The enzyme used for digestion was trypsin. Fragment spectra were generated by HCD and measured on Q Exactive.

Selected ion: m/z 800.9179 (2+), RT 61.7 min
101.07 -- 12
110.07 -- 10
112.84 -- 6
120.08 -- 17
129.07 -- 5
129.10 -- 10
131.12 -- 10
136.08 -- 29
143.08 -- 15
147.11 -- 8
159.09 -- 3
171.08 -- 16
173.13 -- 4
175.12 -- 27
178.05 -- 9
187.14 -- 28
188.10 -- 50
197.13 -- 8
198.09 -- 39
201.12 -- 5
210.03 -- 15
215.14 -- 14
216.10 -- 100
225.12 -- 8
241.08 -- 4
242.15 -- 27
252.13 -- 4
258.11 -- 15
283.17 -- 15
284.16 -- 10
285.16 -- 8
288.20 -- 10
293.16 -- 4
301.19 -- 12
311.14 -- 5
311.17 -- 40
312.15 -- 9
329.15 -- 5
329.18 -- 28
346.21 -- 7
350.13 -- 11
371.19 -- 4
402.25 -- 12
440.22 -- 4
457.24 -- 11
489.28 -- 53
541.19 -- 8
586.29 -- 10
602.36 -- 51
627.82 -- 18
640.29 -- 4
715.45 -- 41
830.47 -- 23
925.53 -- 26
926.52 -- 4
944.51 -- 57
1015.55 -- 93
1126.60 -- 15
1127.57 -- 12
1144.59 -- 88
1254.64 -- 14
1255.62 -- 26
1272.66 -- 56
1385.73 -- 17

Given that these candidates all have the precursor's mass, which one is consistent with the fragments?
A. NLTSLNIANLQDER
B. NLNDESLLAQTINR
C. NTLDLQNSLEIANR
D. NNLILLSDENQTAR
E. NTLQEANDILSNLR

Which one? E, NTLQEANDILSNLR. Matched b and y ion counts: 3 for A, 2 for B, 5 for C, 3 for D and 16 for E.

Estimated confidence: confident
Fragment annotation:
175.12 y1
288.20 y2
402.25 y3
489.28 y4
602.36 y5
715.45 y6
830.47 y7
944.51 y8
1015.55 y9
1144.59 y10
1272.66 y11
1385.73 y12
216.10 b2
329.18 b3
457.24 b4
586.29 b5
1127.57 y10-NH3
1254.64 y11-H2O
1255.62 y11-NH3
627.82 y11-H2O^2
198.09 b2-H2O
311.17 b3-H2O
312.15 b3-NH3
440.22 b4-NH3
640.29 b6-NH3
188.10 a2
301.19 a3
173.13 internal-LS-CO
187.14 internal-TL-CO
197.13 internal-TL-H2O
201.12 internal-LS
215.14 internal-TL
242.15 internal-LQ
258.11 internal-QE
329.15 internal-QEA
371.19 internal-LQE
101.07 immonium Q